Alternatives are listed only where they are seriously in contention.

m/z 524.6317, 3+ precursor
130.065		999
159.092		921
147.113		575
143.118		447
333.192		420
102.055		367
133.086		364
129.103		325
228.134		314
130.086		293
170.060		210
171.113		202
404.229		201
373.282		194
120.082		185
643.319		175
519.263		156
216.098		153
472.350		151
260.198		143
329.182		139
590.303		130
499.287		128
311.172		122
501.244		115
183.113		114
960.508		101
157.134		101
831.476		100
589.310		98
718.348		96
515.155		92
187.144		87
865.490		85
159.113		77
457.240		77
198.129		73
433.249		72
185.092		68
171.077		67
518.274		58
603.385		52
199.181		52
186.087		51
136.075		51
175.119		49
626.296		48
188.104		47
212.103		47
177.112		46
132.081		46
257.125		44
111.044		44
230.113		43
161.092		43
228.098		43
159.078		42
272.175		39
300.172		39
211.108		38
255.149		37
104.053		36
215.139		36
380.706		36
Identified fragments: y1 +K 147.113 | y2 +L 260.198 | y3 +L 373.282 | y3²⁺ 187.144 | y4 +V 472.350 | y5 +M 603.385 | y7 +NN 831.476 | b2 +AV 171.113 | b5 +LNT 499.287 | y1-H2O 129.103 | y1-NH3 130.086 | a2 143.118 | LNT-H2O internal 311.172 | LNT internal 329.182 | immonium E 102.055 | immonium M 104.053
Rank 1: AVLNTLENNMVLLK (prob. 99%)
Chemical formula: C69H122N18O21S
Calculated mass: 1570.8753 Da
Precursor mass error: -1.3 ppm
Explained intensity: 34%
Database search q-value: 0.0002
Protein: Acetyl-CoA carboxylase, putative (Tb08.10K10.720, Q57YR7)
Residues whose order the peaks leave open: A1-V2, L3-T5, L6-E7

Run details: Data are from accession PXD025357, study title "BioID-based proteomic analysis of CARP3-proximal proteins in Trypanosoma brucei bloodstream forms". The specimen is from Trypanosoma brucei. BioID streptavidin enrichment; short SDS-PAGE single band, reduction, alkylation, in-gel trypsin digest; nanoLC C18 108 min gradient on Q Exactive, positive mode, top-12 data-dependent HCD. Experimental condition: material: cells; time: bloodstream form. Digested with trypsin. The instrument in this experiment was Q Exactive. Charge deconvolution was applied to those fragments whose charge was readable.